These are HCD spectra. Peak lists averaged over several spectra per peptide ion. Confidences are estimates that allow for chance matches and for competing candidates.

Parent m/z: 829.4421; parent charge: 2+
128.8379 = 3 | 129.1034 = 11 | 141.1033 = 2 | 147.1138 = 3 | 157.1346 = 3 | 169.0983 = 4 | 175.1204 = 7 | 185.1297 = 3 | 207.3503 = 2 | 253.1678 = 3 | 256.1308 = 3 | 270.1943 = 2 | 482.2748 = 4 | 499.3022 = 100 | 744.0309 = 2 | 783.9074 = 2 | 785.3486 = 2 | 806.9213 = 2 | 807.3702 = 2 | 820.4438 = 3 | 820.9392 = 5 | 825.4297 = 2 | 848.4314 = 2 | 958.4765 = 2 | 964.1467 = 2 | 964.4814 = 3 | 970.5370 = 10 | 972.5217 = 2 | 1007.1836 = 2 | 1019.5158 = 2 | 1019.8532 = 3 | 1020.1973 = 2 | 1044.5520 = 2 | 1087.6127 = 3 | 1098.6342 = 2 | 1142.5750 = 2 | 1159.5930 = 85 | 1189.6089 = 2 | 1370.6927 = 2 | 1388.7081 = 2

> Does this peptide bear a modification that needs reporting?
The answer is no.

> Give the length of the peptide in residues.
15 residues long.

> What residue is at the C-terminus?
R, arginine.

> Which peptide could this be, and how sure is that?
{"IRQAGGNISFDPNIR": "99%"}

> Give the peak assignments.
[(175.1204, "y(1)+"), (253.1678, "b(2)-NH3+"), (270.1943, "b(2)+"), (482.2748, "y(4)-NH3+"), (499.3022, "y(4)+"), (820.4438, "precursor-H2O++"), (820.9392, "precursor-NH3++"), (848.4314, "y(7)+"), (1142.5750, "b(11)-NH3+"), (1159.5930, "b(11)+"), (1189.6089, "y(11)+"), (1370.6927, "b(13)+"), (1388.7081, "y(13)+")]

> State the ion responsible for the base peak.
The peak at m/z 499.3022 is assigned to y(4)+, which represents the last 4 residues (PNIR), charge 1+.

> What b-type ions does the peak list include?
b2, b11 and b13.

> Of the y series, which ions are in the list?
y1, y4, y7, y11 and y13.

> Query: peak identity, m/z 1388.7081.
You are looking at y(13)+ at m/z 1388.7081, which corresponds to the last 13 residues (QAGGNISFDPNIR), charge 1+.